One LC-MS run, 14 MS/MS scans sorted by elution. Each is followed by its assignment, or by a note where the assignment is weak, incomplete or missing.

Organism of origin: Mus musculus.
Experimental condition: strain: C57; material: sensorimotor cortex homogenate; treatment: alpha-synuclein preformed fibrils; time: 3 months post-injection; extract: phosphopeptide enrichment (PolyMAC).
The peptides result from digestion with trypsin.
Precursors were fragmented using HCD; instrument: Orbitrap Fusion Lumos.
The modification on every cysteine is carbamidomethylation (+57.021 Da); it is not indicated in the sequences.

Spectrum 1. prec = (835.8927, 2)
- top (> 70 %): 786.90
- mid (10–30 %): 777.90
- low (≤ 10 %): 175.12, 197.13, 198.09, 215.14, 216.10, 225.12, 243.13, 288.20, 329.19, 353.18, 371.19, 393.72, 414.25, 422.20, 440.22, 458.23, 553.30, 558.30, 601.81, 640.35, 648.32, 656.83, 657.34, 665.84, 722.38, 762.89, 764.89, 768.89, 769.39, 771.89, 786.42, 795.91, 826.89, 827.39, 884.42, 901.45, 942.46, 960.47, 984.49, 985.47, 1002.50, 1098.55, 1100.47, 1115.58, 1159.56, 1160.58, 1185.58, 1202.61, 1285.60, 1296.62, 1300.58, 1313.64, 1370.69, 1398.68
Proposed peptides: {"EIQSITDESRGS[Phospho]IR": "strong"}
Share of listed intensity explained: 70%
Backbone bonds with an ion: 7 of 13
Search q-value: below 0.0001
Residues whose order the peaks leave open: E1-I2, T6-R10, G11-S12
Peaks accounted for:
175.12 y1+
198.09 internal QS-H2O
215.14 a2+
216.10 internal QS
225.12 b2-H2O+
243.13 b2+
288.20 y2+
353.18 b3-H2O+
371.19 b3+
393.72 y7-H3PO4++
414.25 y4-H3PO4+
440.22 b4-H2O+
458.23 b4+
553.30 b5-H2O+
558.30 y10-H3PO4++
601.81 y11-H3PO4++
665.84 y12-H3PO4++
722.38 y13-H3PO4++
786.42 y7-H3PO4+
786.90 prec-H3PO4++
826.89 prec-H2O++
827.39 prec-H2O++ iso1
901.45 y8-H3PO4+
1002.50 y9-H3PO4+
1100.47 y9+
1115.58 y10-H3PO4+
1159.56 b10+
1202.61 y11-H3PO4+
1285.60 b12-H3PO4+
1300.58 y11+
1398.68 b13-H3PO4+

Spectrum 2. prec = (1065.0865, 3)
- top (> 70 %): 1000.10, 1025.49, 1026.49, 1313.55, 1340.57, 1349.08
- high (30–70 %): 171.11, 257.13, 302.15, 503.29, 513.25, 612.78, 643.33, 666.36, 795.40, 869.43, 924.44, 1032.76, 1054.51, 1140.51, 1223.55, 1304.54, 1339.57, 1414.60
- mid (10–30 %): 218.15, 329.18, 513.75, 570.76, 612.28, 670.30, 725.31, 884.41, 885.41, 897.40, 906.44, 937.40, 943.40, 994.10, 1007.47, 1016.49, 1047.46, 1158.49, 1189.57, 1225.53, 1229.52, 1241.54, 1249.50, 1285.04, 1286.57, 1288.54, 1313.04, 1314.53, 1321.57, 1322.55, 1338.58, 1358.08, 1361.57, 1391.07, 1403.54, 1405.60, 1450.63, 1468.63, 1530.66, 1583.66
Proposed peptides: {"GLMAGGRPEGQYS[Phospho]EDEDT[Phospho]DTEEYREAK": "strong"}
Share of listed intensity explained: 42%
Backbone bonds with an ion: 12 of 26
Residues whose order the peaks leave open: G1-L2, A4-R7, P8-E9, G10-Q11, Y12-T18, R24-E25, A26-K27
Peaks accounted for:
171.11 b2+
218.15 y2+
302.15 b3+
329.18 y3-H2O+
503.29 y4+
513.25 y8++
570.76 y9++
612.28 y10-H3PO4++
643.33 b7+
666.36 y5+
795.40 y6+
869.43 b9+
906.44 y7-H2O+
924.44 y7+
1007.47 y8-H2O+
1025.49 y8+
1026.49 y8+ iso1
1054.51 b11+
1140.51 y9+
1223.55 y10-H3PO4+
1338.58 y11-H3PO4+
1530.66 b15-H3PO4+

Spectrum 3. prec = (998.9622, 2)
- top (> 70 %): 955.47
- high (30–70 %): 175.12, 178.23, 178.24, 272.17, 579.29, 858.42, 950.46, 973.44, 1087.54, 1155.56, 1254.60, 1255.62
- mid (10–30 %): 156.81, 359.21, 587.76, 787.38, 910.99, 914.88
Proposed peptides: {"ISQTSQVS[Phospho]IDAAHGYSPR": "very strong"}
Share of listed intensity explained: 52%
Backbone bonds with an ion: 7 of 17
Residues whose order the peaks leave open: I1-I9, A12-H13, G14-Y15
Peaks accounted for:
175.12 y1+
272.17 y2+
359.21 y3+
579.29 y5+
787.38 y7+
858.42 y8+
973.44 y9+
1155.56 y11-H3PO4+
1254.60 y12-H3PO4+
1255.62 y12-H3PO4+ iso1

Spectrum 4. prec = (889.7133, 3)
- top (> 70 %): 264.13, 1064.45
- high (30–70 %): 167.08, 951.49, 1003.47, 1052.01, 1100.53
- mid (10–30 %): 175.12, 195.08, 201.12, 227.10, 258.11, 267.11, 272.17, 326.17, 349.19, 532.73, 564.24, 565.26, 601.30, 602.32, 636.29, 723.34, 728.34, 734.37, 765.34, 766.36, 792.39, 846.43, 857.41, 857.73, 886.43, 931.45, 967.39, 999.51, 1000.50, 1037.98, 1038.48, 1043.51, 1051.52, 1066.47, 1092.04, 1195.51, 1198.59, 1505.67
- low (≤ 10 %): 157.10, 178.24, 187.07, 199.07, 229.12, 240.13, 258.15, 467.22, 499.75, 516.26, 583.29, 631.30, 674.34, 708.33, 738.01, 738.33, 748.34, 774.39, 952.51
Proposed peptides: {"VEEHS[Phospho]PLERDSLMPSDEASESSR": "very strong"}
Share of listed intensity explained: 33%
Backbone bonds with an ion: 10 of 22
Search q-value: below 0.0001
Residues whose order the peaks leave open: V1-E2, E3-S5, P6-L12, S15-D16, S19-E20
Peaks accounted for:
175.12 y1+
201.12 a2+
229.12 b2+
349.19 y3+
532.73 y10++
564.24 b5-H3PO4+
565.26 y5+
631.30 b11-H3PO4++
636.29 y6+
765.34 y7+
774.39 b7-H3PO4+
967.39 y9+
1003.47 y18++
1037.98 y19-H3PO4++
1064.45 y10+
1195.51 y11+

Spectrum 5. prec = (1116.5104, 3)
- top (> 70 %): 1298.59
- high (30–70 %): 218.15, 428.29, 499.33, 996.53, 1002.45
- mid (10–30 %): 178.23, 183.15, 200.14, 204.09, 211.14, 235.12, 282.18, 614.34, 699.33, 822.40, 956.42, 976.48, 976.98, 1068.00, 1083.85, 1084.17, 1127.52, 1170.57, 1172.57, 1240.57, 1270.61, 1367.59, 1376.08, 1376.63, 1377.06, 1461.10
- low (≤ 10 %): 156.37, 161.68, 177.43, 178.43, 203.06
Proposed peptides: {"SDNEETLGRPAQPPNAGESPHS[Phospho]PGVEDAPIAK": "moderate", "SDNEETLGRPAQPPNAGES[Phospho]PHSPGVEDAPIAK": "very weak"}
Peaks accounted for, assuming the first:
183.15 internal PI-CO
200.14 y2-H2O+
203.06 b2+
211.14 internal PI
218.15 y2+
235.12 internal PH
282.18 internal API
428.29 y4+
499.33 y5+
614.34 y6+
699.33 y13++
822.40 y17-H3PO4++
976.48 y20-H3PO4++
976.98 y20-H3PO4++ iso1
996.53 y10+
1002.45 b9+
1083.85 prec-H3PO4+++
1127.52 b22-H3PO4++
1270.61 a12+
1298.59 b12+
1367.59 b26++

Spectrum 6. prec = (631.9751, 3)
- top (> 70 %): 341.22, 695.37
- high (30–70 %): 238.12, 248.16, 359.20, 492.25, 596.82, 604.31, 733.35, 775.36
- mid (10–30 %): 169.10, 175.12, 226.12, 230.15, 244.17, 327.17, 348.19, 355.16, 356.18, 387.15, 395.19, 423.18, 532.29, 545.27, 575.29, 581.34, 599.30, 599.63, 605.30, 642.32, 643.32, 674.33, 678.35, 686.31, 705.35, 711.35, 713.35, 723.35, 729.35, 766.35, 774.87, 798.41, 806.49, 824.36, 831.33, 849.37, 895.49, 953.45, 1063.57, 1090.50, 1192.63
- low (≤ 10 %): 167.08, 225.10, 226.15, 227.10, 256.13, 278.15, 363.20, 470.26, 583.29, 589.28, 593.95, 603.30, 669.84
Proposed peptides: {"S[Phospho]ATPPPAEPASLPQEPPK": "weak", "SAT[Phospho]PPPAEPASLPQEPPK": "weak"}
Peaks accounted for, assuming the first:
226.15 y2-H2O+
238.12 internal PAS-H2O
244.17 y2+
256.13 internal PAS
341.22 y3+
348.19 y6++
355.16 internal PQE
363.20 internal PPPA
395.19 internal PPAE
470.26 y4+
492.25 internal PPPAE
532.29 y10++
596.82 y11++
599.30 prec-H3PO4+++
604.31 b7-H3PO4+
678.35 y6-NH3+
695.37 y6+
733.35 b8-H3PO4+
831.33 b8+
895.49 y8+
1063.57 y10+
1192.63 y11+

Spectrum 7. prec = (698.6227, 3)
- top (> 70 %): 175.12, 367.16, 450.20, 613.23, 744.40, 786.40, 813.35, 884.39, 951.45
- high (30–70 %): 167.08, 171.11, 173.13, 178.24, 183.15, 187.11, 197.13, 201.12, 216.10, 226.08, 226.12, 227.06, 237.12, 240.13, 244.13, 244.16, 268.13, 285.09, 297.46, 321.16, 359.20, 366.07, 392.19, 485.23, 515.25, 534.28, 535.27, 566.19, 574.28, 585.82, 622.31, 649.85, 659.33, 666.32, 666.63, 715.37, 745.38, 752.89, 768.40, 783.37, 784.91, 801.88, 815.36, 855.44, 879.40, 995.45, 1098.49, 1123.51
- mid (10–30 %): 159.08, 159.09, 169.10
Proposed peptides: {"[Gln->pyro-Glu]-QS[Phospho]SVTSQSQDVASLSS[Phospho]PSR": "weak", "[Gln->pyro-Glu]-QSS[Phospho]VTSQSQDVASLSS[Phospho]PSR": "very weak", "[Gln->pyro-Glu]-QS[Phospho]SVTSQSQDVASLS[Phospho]SPSR": "very weak", "[Gln->pyro-Glu]-QSSVTSQS[Phospho]QDVASLSS[Phospho]PSR": "very weak"}
Peaks accounted for, assuming the first:
175.12 y1+
359.20 y3+
366.07 b3+
367.16 b4-H3PO4+
515.25 y5-H3PO4+
566.19 b5+
613.23 y5+
715.37 y7-H3PO4+
813.35 y7+
815.36 y15++
884.39 y8+
1098.49 y10+

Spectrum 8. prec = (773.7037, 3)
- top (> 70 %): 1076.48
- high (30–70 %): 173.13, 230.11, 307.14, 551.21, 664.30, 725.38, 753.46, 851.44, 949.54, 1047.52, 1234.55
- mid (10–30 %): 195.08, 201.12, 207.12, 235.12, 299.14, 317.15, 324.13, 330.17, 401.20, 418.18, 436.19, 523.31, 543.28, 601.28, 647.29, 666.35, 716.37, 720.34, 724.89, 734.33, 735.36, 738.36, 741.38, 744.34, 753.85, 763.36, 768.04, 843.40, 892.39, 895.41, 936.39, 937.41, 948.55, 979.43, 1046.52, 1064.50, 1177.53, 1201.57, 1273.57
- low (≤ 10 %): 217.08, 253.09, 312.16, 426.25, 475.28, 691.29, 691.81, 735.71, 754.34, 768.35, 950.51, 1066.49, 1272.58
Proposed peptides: {"S[Phospho]RSLTLLPHGTPSSASPCSQR": "moderate", "SRS[Phospho]LTLLPHGTPSSASPCSQR": "very weak"}
Peaks accounted for, assuming the first:
543.28 b9++
647.29 y5+
720.34 b6-H2O+
734.33 y6+
738.36 b6+
753.46 b7-H3PO4+
851.44 b7+
892.39 y8+
979.43 y9+
1076.48 y10+
1177.53 y11+
1234.55 y12+

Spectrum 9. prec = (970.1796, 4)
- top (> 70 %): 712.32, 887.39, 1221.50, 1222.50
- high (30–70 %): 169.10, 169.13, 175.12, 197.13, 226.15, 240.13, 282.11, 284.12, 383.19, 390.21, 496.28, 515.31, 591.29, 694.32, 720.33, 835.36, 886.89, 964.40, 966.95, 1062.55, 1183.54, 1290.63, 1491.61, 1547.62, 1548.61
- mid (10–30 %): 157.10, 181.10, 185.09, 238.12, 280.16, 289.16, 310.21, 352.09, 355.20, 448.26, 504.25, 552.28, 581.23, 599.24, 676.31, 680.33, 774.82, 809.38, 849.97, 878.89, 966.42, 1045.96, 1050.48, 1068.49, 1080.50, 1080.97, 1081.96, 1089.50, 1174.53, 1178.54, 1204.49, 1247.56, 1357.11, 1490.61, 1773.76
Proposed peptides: {"GEHSSTLPASTPSYTSGTS[Phospho]PTSLSSLEEDSDSSPSRR": "very weak", "GEHSSTLPASTPSYTSGTSPTS[Phospho]LSSLEEDSDSSPSRR": "very weak", "GEHSSTLPASTPSYTSGTSPTSLS[Phospho]SLEEDSDSSPSRR": "very weak"}
Peaks accounted for, assuming the first:
175.12 y1+
515.31 y4+
581.23 b6-H2O+
599.24 b6+
694.32 b7-H2O+
712.32 b7+
809.38 b8+
966.95 y18-NH3++
1050.48 b11-H2O+
1068.49 b11+

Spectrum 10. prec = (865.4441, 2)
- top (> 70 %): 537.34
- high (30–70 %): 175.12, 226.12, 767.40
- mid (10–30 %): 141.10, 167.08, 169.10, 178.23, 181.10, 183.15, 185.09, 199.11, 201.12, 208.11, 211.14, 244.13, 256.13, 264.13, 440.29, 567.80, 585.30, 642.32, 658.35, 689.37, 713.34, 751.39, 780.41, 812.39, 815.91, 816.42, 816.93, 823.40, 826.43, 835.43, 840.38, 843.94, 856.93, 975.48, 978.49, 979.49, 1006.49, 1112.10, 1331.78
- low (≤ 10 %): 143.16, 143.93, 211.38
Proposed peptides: {"LPAGSSELALSS[Phospho]PPPVK": "moderate", "LPAGSSELALS[Phospho]SPPPVK": "very weak"}
Peaks accounted for, assuming the first:
183.15 a2+
211.14 b2+
226.12 internal PAG
440.29 y4+
537.34 y5+
642.32 b7+
826.43 b9+
856.93 prec-NH3++
975.48 y9+

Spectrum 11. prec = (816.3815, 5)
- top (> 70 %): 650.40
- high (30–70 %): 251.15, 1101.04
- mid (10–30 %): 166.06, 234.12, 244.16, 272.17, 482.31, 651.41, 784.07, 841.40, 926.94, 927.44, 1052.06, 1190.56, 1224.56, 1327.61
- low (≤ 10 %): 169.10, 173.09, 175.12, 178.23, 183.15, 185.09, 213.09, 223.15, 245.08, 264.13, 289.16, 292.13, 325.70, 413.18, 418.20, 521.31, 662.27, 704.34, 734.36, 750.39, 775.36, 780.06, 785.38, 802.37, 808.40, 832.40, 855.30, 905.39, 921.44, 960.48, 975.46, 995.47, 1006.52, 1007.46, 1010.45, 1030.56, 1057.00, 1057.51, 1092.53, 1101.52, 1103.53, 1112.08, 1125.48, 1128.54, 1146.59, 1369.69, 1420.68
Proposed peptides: {"ATEGLY[Phospho]QANHKSIDKTEVCPWEIHSQSLLEDENR": "weak", "ATEGLYQANHKS[Phospho]IDKTEVCPWEIHSQSLLEDENR": "very weak", "ATEGLYQANHKSIDKT[Phospho]EVCPWEIHSQSLLEDENR": "very weak"}
Peaks accounted for, assuming the first:
173.09 b2+
175.12 y1+
289.16 y2+
418.20 y3+
662.27 y5+
775.36 y6+
785.38 y13++
926.94 y15++
927.44 y15++ iso1
975.46 y8+
1103.53 y9+
1190.56 y10+
1327.61 y11+

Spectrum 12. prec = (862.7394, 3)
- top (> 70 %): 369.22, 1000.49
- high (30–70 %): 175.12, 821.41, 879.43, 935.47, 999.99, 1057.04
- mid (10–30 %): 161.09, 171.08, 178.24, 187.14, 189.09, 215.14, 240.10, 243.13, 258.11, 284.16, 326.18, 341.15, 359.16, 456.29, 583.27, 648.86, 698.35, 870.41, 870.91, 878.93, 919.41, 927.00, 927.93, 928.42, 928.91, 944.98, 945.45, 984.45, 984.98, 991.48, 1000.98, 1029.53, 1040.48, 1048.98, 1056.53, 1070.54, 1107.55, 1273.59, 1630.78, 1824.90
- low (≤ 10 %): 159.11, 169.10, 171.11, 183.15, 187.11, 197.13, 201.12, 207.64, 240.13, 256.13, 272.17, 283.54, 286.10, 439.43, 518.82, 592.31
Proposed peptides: {"TSSTLEIDTEDLISTSSRNS[Phospho]PPR": "weak", "TSSTLEIDTEDLISTSS[Phospho]RNSPPR": "very weak", "TSSTLEIDTEDLIS[Phospho]TSSRNSPPR": "very weak", "TSSTLEIDTEDLISTS[Phospho]SRNSPPR": "very weak"}
Peaks accounted for, assuming the first:
161.09 a2+
171.08 b2-H2O+
175.12 y1+
187.14 internal TL-CO
189.09 b2+
197.13 internal TL-H2O
201.12 internal IS
215.14 internal TL
243.13 internal LE
258.11 b3-H2O+
272.17 y2+
359.16 b4-H2O+
369.22 y3+
592.31 y11-H3PO4++
648.86 y12-H3PO4++
821.41 y15-H3PO4++
870.41 y15++
870.91 y15++ iso1
878.93 y16-H3PO4++
879.43 y16-H3PO4++ iso1
919.41 y16-NH3++
927.93 y16++
935.47 y17-H3PO4++
984.45 y17++
999.99 y18-H3PO4++
1000.49 y18-H3PO4++ iso1
1040.48 y18-NH3++
1048.98 y18++
1056.53 y19-H3PO4++
1070.54 y10-H3PO4+

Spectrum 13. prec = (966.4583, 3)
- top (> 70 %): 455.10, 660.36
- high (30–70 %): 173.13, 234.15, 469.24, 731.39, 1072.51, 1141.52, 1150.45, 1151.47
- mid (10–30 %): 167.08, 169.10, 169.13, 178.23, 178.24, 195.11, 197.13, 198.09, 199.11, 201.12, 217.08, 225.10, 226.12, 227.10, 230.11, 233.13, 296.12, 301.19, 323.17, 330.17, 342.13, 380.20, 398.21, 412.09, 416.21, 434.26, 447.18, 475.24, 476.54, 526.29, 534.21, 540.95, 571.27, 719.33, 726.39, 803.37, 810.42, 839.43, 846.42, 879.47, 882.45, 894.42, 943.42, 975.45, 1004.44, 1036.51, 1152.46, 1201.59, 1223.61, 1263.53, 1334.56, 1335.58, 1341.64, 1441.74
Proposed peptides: {"SLGTGAPVIESPYGESIS[Phospho]PEDAPESISK": "strong"}
Share of listed intensity explained: 46%
Backbone bonds with an ion: 10 of 27
Residues whose order the peaks leave open: S1-L2, G3-G5, A6-S11, P12-S18, P23-E24, S25-I26, S27-K28
Peaks accounted for:
173.13 a2+
201.12 b2+
226.12 internal GAP
230.11 internal TGA
234.15 y2+
330.17 internal IES
398.21 b5-H2O+
416.21 b5+
434.26 y4+
447.18 internal PYGE
469.24 b6-H2O+
526.29 internal PVIES
534.21 internal PYGES
571.27 y11-H3PO4++
660.36 y6+
731.39 y7+
846.42 y8+
894.42 y17-H3PO4++
943.42 y17++
975.45 y9+
1072.51 y10+
1141.52 y11-H3PO4+
1335.58 y12-NH3+
1341.64 y13-H3PO4+

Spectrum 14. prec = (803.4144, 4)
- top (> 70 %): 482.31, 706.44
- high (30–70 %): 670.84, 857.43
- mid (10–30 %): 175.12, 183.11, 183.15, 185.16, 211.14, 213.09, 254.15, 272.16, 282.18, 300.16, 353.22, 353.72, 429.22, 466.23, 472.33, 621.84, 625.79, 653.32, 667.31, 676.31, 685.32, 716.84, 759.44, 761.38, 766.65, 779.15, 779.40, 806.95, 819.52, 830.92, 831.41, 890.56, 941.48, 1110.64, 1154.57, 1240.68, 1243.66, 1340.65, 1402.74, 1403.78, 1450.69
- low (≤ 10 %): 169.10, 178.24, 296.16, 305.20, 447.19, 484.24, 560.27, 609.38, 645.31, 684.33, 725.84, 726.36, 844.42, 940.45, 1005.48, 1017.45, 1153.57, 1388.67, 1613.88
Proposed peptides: {"VISAPVSDATPDYAVVTALPPTSTPPT[Phospho]PPLR": "weak"}
Peaks accounted for:
175.12 y1+
185.16 a2+
254.15 internal ISA-H2O
272.16 internal ISA
282.18 b3-H2O+
296.16 internal PPT
353.22 b4-H2O+
429.22 y7++
447.19 internal PDYA
482.31 y4+
484.24 internal PPTST
621.84 y12-H3PO4++
645.31 y5-H2O+
670.84 y12++
759.44 y7-H3PO4+
857.43 y7+
1153.57 b12+
1340.65 y12+